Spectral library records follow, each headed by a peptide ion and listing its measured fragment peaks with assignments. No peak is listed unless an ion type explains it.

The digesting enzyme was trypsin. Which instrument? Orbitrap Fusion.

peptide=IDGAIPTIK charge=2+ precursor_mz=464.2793
129.065	2	GA internal
129.102	27	y1-H2O
130.086	9	y1-NH3
147.112	15	y1
171.112	10	PT-CO internal
173.054	2	DG internal
181.097	4	PT-H2O internal
183.149	2	IP-CO internal
187.144	2	TI-CO internal
197.128	4	TI-H2O internal
199.107	7	PT internal
201.123	37	a2
211.144	2	IP internal
215.138	3	TI internal
229.118	34	b2
242.185	2	y2-H2O
243.171	3	y2-NH3
244.093	11	DGA internal
260.197	11	y2
286.140	9	b3
294.181	15	IPT-H2O internal
312.189	5	IPT internal
329.182	5	a4
339.166	8	b4-H2O
343.236	2	y3-H2O
357.173	11	b4
361.245	4	y3
440.286	15	y4-H2O
458.297	100	y4
571.382	19	y5
642.419	5	y6
650.352	3	b7-H2O
668.362	2	b7
681.430	2	y7-H2O
699.440	72	y7
796.455	10	y8-H2O
814.466	68	y8
P(correct): 99%

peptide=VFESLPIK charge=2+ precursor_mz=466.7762
102.055	5	imm(E)
120.081	80	imm(F)
129.102	19	y1-H2O
130.086	14	y1-NH3
147.112	16	y1
183.149	11	LP-CO internal
211.144	10	LP internal
219.149	99	a2
247.144	28	b2
249.123	7	FE-CO internal
260.197	2	y2
277.118	10	FE internal
339.241	3	y3-H2O
357.249	80	y3
364.150	3	FES internal
445.203	3	b4-H2O
470.334	8	y4
557.365	35	y5
668.396	20	y6-H2O
686.406	100	y6
833.473	56	y7
P(correct): 99%

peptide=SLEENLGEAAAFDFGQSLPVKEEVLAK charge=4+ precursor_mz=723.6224
173.128	47	a2
187.071	10	GE internal
191.117	9	AF-CO internal
200.139	5	y2-H2O
201.123	20	b2
214.118	4	AAA internal
218.150	14	y2
219.112	5	AF internal
228.134	4	NL internal
235.107	9	FD-CO internal
241.082	3	EE-H2O internal
258.108	7	GEA internal
259.092	4	EE internal
263.102	17	FD internal
331.234	9	y3
333.154	4	FGQ internal
334.141	9	AFD internal
355.124	8	EEN-H2O internal
373.136	7	EEN internal
414.197	4	ENLG internal
430.301	7	y4
459.209	5	b4
506.806	8	y9^2
555.242	3	b5-H2O
556.231	4	b5-NH3
559.348	6	y5
573.251	11	b5
602.990	4	y16^3
606.863	6	y11^2
669.312	10	b6-NH3
670.894	9	y12^2
686.335	19	b6
699.404	54	y13^2
772.938	75	y14^2
816.481	5	y7
821.441	5	y15-H2O^2
830.451	90	y15^2
854.389	6	b8-H2O
855.376	21	b8-NH3
872.401	31	b8
895.480	6	y16-NH3^2
903.986	100	y16^2
925.428	7	b9-H2O
926.415	14	b9-NH3
930.999	6	y17-NH3^2
939.503	78	y17^2
943.437	27	b9
975.022	40	y18^2
996.458	6	b10-H2O
997.455	8	b10-NH3
1010.540	22	y19^2
1012.602	57	y9
1014.477	12	b10
1085.515	8	b11
1103.572	13	y21^2
1125.688	9	y10
1212.719	15	y11
1340.779	4	y12
1397.791	7	y13
P(correct): 99%